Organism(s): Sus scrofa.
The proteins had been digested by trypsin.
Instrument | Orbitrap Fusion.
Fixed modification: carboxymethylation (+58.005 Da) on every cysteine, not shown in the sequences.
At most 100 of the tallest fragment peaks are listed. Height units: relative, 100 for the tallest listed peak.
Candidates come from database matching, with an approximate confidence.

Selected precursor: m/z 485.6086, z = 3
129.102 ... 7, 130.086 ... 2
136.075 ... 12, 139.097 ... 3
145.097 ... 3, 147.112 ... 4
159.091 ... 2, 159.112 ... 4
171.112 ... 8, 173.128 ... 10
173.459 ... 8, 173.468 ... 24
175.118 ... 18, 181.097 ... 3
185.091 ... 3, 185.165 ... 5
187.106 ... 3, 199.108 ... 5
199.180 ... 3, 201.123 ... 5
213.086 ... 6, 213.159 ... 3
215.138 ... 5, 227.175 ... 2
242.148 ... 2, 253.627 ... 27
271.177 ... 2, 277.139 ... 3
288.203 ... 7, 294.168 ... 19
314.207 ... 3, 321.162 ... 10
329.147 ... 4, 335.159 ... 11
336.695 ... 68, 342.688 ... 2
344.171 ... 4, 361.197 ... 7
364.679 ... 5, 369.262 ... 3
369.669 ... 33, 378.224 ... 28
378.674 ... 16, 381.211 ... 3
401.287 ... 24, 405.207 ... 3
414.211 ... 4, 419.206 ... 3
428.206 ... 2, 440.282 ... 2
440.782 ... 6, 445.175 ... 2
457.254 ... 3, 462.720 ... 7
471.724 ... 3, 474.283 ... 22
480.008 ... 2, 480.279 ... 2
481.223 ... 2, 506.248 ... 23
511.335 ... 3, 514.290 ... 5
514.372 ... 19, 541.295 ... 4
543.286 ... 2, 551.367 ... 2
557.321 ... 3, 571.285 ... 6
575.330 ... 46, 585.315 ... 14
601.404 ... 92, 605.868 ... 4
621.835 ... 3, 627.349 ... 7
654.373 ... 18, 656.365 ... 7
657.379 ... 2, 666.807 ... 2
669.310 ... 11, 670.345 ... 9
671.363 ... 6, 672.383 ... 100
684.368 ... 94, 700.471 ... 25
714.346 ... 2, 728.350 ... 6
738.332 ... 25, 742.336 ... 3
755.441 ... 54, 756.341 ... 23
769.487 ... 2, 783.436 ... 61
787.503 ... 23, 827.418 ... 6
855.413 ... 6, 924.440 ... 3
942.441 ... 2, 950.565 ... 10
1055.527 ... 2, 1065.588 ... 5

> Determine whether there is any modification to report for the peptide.
No modification to report.

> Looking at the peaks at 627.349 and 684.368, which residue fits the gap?
For a gap of 57.019, the match is glycine (G), with residue mass 57.021.

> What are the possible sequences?
IVREEGVPTLWR (confident)

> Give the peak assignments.
159.091  immonium W
175.118  y_1
185.165  a_2
213.159  b_2
336.695  y_5²⁺
342.688  b_6²⁺
344.171  y_2-NH3
361.197  y_2
369.262  b_3
457.254  y_3-NH3
474.283  y_3
557.321  y_4-H2O
575.330  y_4
621.835  y_10²⁺
627.349  b_5
654.373  y_5-H2O
671.363  y_11²⁺
672.383  y_5
684.368  b_6
755.441  a_7
783.436  b_7
Looks chimeric with: RHPDYSVSLLLR/3 at m/z 485.94, with y_2 288.203, b_2 294.168, y_3 401.287, b_4 506.248, y_4 514.372, y_5 601.404, b_5 669.310, y_6 700.471, b_6 756.341, y_7 787.503, b_7 855.413, b_8 942.441, y_8 950.565, b_9 1055.527, y_9 1065.588